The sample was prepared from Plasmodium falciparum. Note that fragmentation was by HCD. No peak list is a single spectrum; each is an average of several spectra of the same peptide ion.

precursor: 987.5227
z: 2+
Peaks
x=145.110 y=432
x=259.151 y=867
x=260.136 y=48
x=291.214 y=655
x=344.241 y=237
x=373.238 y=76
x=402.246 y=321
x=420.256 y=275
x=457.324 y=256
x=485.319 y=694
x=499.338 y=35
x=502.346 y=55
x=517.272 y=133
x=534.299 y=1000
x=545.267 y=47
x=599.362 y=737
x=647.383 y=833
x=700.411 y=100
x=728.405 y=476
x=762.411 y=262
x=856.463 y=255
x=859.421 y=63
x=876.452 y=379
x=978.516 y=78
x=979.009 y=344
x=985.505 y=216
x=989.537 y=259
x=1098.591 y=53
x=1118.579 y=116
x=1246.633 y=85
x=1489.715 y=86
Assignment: [iTRAQ4plex]-NILNEQELNDINEK[iTRAQ4plex]
Match confidence: 99%
Modified residues: an iTRAQ 4-plex tag on the N-terminus and an iTRAQ 4-plex tag on K14 | Chemical formula: C78[13C]6H140N22[15N]2O30 | Share of listed intensity explained: 97% | Stretches of unproven order: none
Assignments: 145.110 = cleaved tag, 259.151 = b1, 291.214 = y1, 344.241 = a2, 402.246 = y2-H2O, 420.256 = y2, 457.324 = a3, 485.319 = b3, 517.272 = y3-NH3, 534.299 = y3, 599.362 = b4, 647.383 = y4, 700.411 = a5, 728.405 = b5, 762.411 = y5, 856.463 = b6, 859.421 = y6-NH3, 876.452 = y6, 978.516 = precursor-H2O++, 979.009 = precursor-NH3++, 985.505 = b7, 989.537 = y7, 1098.591 = b8, 1118.579 = y8, 1246.633 = y9, 1489.715 = y11